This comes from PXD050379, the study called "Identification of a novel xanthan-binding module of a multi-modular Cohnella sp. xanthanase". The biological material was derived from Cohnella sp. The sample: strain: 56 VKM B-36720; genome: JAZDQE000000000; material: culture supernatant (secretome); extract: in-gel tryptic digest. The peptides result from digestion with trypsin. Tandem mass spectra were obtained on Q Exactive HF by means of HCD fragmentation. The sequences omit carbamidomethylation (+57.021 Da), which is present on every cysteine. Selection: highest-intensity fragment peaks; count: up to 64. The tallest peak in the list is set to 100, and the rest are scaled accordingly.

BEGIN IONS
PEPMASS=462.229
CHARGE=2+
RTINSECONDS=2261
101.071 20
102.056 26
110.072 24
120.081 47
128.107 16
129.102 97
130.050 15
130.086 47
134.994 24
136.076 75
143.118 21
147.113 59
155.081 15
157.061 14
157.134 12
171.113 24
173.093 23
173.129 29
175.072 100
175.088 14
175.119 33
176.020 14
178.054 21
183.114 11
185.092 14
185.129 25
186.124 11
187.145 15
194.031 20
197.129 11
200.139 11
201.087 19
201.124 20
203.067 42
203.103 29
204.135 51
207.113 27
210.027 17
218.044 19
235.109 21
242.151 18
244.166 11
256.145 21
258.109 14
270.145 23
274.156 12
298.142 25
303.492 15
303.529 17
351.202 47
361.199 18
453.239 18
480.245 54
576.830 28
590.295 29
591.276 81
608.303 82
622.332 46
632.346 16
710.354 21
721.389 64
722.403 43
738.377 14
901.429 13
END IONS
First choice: DSLQEFGK - firm, 99%
Molecular formula: C40H62N10O15 | Calculated mass: 922.4396 Da | Share of listed intensity explained: 53% | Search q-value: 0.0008 | Protein match: GatB/YqeY domain-containing protein (KB449_16740, A0ABT6TIH0) | Residues: 62-69
Peak labels: 101.071 = immonium Q | 102.056 = immonium E | 120.081 = immonium F | 129.102 = y1-18 | 130.086 = y1-17 | 147.113 = y1 | 173.129 = internal-SL-28 | 175.072 = a2 | 183.114 = internal-SL-18 | 186.124 = y2-18 | 201.124 = internal-SL | 203.067 = b2 | 204.135 = y2 | 242.151 = internal-LQ | 258.109 = internal-QE | 298.142 = b3-18 | 351.202 = y3 | 361.199 = y6^2+ | 480.245 = y4 | 590.295 = y5-18 | 591.276 = y5-17 | 608.303 = y5 | 721.389 = y6